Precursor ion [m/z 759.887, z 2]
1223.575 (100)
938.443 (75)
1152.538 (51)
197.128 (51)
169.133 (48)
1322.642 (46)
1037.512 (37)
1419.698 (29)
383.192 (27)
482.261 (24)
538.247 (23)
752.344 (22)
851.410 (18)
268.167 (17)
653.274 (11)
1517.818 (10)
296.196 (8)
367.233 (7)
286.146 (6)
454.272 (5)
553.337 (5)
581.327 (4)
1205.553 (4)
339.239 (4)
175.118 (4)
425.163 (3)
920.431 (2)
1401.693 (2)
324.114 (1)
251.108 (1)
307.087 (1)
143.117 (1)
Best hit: VPVADVSVVDLTC(mmts)R
Estimated confidence: very high
Not ruled out: none in contention
Theoretical neutral mass: 1517.7582 Da; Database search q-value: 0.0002; Protein match: Glyceraldehyde-3-phosphate dehydrogenase (gapdh-2, A0AAD8CQR7); Protein positions: 235-248; Observed mass: 1517.759 Da
Assigned peaks:
* 169.133 = a2
* 175.118 = y1
* 197.128 = b2
* 268.167 = int. PVA
* 296.196 = b3
* 307.087 = y2-NH3
* 324.114 = y2
* 339.239 = a4
* 367.233 = b4
* 383.192 = int. PVAD
* 425.163 = y3
* 482.261 = b5
* 538.247 = y4
* 553.337 = a6
* 581.327 = b6
* 653.274 = y5
* 752.344 = y6
* 851.410 = y7
* 920.431 = y8-H2O
* 938.443 = y8
* 1037.512 = y9
* 1152.538 = y10
* 1205.553 = y11-H2O
* 1223.575 = y11
* 1322.642 = y12
* 1401.693 = y13-H2O
* 1419.698 = y13

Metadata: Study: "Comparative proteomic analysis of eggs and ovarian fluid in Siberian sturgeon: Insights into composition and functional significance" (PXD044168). Material from Acipenser baerii was analysed. Comparative proteomic study of eggs and ovarian fluid collected from the same five hormonally stimulated Siberian sturgeon females in the spawning season. The aim was to characterise the protein composition of both materials and identify differentially abundant proteins and their functions. Cleavage enzyme: trypsin. Instrument: Orbitrap Exploris 480.